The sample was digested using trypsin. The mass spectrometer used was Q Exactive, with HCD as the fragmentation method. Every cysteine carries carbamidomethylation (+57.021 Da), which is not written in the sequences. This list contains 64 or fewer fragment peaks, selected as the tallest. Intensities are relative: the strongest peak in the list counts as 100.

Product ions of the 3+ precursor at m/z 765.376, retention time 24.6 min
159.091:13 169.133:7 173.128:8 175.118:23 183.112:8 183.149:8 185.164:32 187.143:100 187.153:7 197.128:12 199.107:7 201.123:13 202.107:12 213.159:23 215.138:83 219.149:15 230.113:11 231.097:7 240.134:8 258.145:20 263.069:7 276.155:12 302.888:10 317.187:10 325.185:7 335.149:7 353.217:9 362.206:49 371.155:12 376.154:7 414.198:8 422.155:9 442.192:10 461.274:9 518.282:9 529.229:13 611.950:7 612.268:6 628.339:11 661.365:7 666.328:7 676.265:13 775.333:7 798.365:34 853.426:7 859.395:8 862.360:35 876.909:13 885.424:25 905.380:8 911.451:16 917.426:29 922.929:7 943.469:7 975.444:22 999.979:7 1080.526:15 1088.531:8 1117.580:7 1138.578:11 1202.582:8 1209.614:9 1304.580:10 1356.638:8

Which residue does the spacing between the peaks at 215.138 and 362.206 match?
The difference is 147.068, which corresponds to phenylalanine (F), residue mass 147.068.

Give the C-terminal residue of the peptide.
Arginine (R).

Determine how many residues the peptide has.
Number of residues: 20.

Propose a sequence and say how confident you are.
* TLFVPTNTM(ox)ANLISVM(ox)GHCR, firm

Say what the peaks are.
173.128 -> internal-IS-CO; 175.118 -> y1; 183.112 -> internal-IS-H2O; 187.143 -> a2; 197.128 -> b2-H2O; 199.107 -> internal-PT; 201.123 -> internal-IS; 215.138 -> b2; 335.149 -> y2; 362.206 -> b3; 414.198 -> internal-PTNT; 461.274 -> b4; 529.229 -> y4; 612.268 -> y5-CH4SO; 676.265 -> y5; 775.333 -> y6; 798.365 -> y7-CH4SO; 862.360 -> y7; 885.424 -> y16-CH4SO^2; 911.451 -> y8-CH4SO; 917.426 -> y16^2; 975.444 -> y8; 1088.531 -> y9; 1138.578 -> y10-CH4SO; 1202.582 -> y10; 1209.614 -> y11-CH4SO

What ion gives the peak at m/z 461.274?
Ion: b4. m/z: 461.274. Corresponds to the first 4 residues (TLFV), charge 1+.

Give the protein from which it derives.
L-threonine aldolase (Tha1, Q6XPS7), residues 91 to 110.